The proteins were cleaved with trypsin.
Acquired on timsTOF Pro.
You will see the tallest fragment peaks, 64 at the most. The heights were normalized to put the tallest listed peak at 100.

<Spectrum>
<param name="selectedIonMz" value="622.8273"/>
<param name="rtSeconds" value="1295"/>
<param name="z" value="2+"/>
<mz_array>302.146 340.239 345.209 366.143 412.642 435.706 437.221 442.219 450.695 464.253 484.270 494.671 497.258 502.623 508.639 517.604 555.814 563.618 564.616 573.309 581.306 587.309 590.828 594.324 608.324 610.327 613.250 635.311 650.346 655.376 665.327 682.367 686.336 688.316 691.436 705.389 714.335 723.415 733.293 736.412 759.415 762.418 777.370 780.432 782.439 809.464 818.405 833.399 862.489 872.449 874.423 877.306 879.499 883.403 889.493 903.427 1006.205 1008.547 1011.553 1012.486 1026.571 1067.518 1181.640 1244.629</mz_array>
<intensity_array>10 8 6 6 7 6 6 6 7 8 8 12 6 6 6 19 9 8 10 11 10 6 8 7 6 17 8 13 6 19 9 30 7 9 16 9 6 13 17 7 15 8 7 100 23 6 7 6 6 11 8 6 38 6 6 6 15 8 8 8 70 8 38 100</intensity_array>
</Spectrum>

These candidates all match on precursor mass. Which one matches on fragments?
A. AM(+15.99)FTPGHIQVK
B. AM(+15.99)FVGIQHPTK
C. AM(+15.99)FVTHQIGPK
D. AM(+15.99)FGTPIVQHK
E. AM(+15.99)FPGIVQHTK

AM(+15.99)FVGIQHPTK, choice B. Totals of matched b and y ions: 4 for A, 9 for B, 5 for C, 4 for D and 5 for E.

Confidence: secure, 99%
Assigned peaks:
780.43	y7
1026.57	y9
879.50	y8
610.33	y5
635.31	b6
723.42	y6
302.15	b3-64
705.39	y6-18
1008.55	y9-18
762.42	y7-18
464.25	y4-18
590.83	prec-64^2
862.49	y8-17
587.31	y10^2
442.22	b8-17^2
366.14	b3
345.21	y3
883.40	b8-17